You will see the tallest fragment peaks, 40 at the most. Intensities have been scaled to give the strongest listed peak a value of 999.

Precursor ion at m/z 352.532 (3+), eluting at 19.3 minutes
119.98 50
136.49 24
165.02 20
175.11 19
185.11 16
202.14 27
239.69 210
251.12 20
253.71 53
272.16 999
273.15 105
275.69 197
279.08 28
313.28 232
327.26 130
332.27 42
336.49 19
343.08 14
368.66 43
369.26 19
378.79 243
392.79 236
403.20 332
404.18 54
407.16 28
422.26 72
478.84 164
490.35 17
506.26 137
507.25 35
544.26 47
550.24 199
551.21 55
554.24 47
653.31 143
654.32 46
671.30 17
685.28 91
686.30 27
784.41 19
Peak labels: 272.16 y2, 403.20 y3, 392.79 b7^2+, 550.24 y4, 275.69 y4^2+, 478.84 y8^2+, 653.31 b6, 506.26 b5, 327.26 b6^2+, 422.26 y7^2+, 551.21 y4 iso1, 404.18 y3 iso1, 253.71 b5^2+, 119.98 imm(F), 654.32 b6 iso1, 332.27 b3-H2O, 507.25 b5 iso1, 407.16 b4, 202.14 y3^2+, 136.49 y2^2+, 784.41 b7, 175.11 y1
Candidate: VIHGVFMPR
Confidence: 0.99
PTMs: none
Theoretical neutral mass: 1054.5746 Da
Share of listed intensity explained: 72%
Cleavages seen: 7 of 8
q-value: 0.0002
Protein match: Lengsin (Lgsn, Q7TT51)
Protein's organism: Rattus norvegicus
Stretches of unproven order: H3-G4

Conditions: Organism(s): Rattus norvegicus. Experimental condition: strain: Brown Norway; material: retina. The proteins underwent trypsin digestion. Recorded on LTQ Orbitrap Velos. Fragment masses are of low resolution, good to about 0.5 m/z.